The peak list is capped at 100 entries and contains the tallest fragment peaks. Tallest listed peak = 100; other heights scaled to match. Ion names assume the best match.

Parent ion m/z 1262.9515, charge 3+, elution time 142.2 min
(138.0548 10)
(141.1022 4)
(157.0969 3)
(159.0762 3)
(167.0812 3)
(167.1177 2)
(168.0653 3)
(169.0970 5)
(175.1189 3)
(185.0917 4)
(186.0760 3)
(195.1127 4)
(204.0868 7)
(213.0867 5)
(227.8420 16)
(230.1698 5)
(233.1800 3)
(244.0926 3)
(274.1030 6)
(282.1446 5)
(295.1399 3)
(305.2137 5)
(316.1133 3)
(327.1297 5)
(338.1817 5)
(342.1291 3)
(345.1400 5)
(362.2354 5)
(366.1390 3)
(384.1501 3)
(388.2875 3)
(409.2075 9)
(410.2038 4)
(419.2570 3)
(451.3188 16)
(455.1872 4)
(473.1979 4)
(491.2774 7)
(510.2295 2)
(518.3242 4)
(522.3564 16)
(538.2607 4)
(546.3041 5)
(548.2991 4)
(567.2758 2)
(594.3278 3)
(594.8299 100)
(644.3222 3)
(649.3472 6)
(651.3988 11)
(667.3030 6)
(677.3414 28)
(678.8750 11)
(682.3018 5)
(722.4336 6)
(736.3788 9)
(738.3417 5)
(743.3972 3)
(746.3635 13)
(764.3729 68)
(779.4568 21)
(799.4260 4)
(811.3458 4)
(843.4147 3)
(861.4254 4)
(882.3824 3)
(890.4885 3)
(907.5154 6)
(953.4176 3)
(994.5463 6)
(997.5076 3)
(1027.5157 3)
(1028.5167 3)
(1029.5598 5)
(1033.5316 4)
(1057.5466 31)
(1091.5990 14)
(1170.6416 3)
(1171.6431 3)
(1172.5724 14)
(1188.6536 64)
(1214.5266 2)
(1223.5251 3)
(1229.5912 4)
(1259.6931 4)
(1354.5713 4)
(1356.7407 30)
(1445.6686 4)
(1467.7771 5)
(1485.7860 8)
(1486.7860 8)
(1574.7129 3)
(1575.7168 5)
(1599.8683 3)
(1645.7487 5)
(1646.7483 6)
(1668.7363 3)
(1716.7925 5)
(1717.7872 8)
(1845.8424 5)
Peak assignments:
int. PA-CO 141.1022
int. SP-CO 157.0969
int. GT 159.0762
int. SP-H2O 167.0812
int. PP-CO 167.1177
int. PA 169.0970
int. SP 185.0917
int. PP 195.1127
int. GDA 244.0926
int. GES 274.1030
int. SPP 282.1446
cleaved tag 305.2137
int. EGE 316.1133
int. ATGD 345.1400
b1 362.2354
int. PPVN(deam) 409.2075
int. PPSQ 410.2038
y1 451.3188
b2 491.2774
y2 522.3564
int. PPSQGA 538.2607
y8++ 546.3041
b3 548.2991
int. PPVN(deam)GT 567.2758
y9++ 594.8299
a4 649.3472
y3 651.3988
b4 677.3414
y11++ 678.8750
y4 722.4336
a5 736.3788
y12++ 743.3972
b5-H2O 746.3635
b5 764.3729
y5 779.4568
b6-H2O 843.4147
b6 861.4254
y6-NH3 890.4885
y6 907.5154
y7 994.5463
y19-NH3++ 1027.5157
b8 1057.5466
y8 1091.5990
y9-H2O 1170.6416
y9-H2O isotope 1171.6431
b9 1172.5724
y9 1188.6536
b10 1229.5912
y10 1259.6931
y11 1356.7407
b12 1445.6686
y12-H2O 1467.7771
y12 1485.7860
y12 isotope 1486.7860
b13 1574.7129
b13 isotope 1575.7168
b14 1645.7487
b14 isotope 1646.7483
b15 1716.7925
b15 isotope 1717.7872
Proposed peptide: (tmtpro)-GEGESPPVN(deam)GTDEAAGATGDAIEPAPPSQGAEAK(tmtpro) [0.99]
Mods: a TMTpro tag on the N-terminus, deamidation on N9 and a TMTpro tag on K34 | Chemical formula: C147[13C]14H254N38[15N]4O62 | Share of listed intensity explained: 79% | Cleavages seen: 25 of 33 | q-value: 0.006 | Protein's organism: Homo sapiens | Neutral mass: 3785.833 Da | Order not fixed by the main ion series: P7-V8, T11-D12, G16-I22

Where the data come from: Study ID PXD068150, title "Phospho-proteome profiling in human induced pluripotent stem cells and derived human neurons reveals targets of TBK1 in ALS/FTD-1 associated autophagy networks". The sample analysed here came from Homo sapiens. Sample details: method: TMTpro 18-plex, Orbitrap HCD MS2. The digesting enzyme was trypsin. Fragment ions were generated by HCD.